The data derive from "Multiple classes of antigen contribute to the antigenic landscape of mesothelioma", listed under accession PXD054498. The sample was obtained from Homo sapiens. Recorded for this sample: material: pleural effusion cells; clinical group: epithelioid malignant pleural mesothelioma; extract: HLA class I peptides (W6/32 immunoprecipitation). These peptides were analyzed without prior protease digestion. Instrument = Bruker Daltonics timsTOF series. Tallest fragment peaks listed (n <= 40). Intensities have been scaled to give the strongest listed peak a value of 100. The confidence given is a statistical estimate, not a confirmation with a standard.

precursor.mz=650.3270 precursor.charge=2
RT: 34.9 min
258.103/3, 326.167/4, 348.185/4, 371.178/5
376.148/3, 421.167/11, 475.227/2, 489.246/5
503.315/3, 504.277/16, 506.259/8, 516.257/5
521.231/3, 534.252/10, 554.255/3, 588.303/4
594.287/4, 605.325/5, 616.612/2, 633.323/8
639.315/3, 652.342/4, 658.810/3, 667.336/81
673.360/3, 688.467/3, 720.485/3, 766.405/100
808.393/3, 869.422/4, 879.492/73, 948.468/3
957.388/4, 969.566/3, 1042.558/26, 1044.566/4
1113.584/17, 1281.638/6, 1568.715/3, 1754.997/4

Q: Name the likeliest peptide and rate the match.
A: GEAYLVYTDRL
Est. probability: 0.99

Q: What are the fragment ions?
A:
258.103 → b_3
348.185 → internal AYL
421.167 → b_4
504.277 → y_4
506.259 → a_5
516.257 → b_5-H2O
534.252 → b_5
605.325 → a_6
633.323 → b_6
667.336 → y_5
766.405 → y_6
879.492 → y_7
1042.558 → y_8
1113.584 → y_9

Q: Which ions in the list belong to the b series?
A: b3, b4, b5 and b6.